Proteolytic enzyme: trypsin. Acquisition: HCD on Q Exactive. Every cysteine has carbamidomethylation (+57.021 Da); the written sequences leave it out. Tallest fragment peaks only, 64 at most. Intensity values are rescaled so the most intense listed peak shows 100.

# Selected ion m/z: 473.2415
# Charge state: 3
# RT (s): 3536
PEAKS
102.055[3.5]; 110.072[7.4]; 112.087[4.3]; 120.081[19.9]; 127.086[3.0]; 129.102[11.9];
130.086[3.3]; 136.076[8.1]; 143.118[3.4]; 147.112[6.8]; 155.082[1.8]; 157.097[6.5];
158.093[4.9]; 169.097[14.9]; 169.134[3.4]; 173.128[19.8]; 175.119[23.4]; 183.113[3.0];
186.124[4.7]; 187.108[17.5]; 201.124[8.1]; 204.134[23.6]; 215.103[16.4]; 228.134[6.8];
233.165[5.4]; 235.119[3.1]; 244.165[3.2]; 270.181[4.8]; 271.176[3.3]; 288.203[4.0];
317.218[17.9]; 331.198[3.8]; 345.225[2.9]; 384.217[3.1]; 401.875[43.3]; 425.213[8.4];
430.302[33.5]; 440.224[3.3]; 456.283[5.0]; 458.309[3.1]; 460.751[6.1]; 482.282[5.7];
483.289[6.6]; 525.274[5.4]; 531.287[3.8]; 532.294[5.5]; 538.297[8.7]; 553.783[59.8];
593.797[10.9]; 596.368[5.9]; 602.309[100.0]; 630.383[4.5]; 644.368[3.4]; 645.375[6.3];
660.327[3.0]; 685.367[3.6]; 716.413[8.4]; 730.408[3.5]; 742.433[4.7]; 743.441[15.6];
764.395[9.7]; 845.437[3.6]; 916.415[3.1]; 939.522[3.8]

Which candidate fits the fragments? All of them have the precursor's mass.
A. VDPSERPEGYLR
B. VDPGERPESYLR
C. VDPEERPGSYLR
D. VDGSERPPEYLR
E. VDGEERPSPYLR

B, that is, VDPGERPESYLR. Matched b and y ion counts: 5 for A, 9 for B, 6 for C, 4 for D and 4 for E.

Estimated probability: 0.99
Interpreted peaks: 175.12 is y1 +R, 288.20 is y2 +L, 538.30 is y4 +SY, 764.40 is y6 +PE, 460.75 is y7^2 +R, 525.27 is y8^2 +E, 553.78 is y9^2 +G, 602.31 is y10^2 +P, 401.88 is y10^3, 215.10 is b2 +VD, 158.09 is y1-17, 271.18 is y2-17, 593.80 is y10-17^2, 187.11 is a2, 127.09 is internal PG-28, 155.08 is internal PG, 440.22 is internal PGER, 102.06 is imm(E), 112.09 is imm(R-17), 136.08 is imm(Y)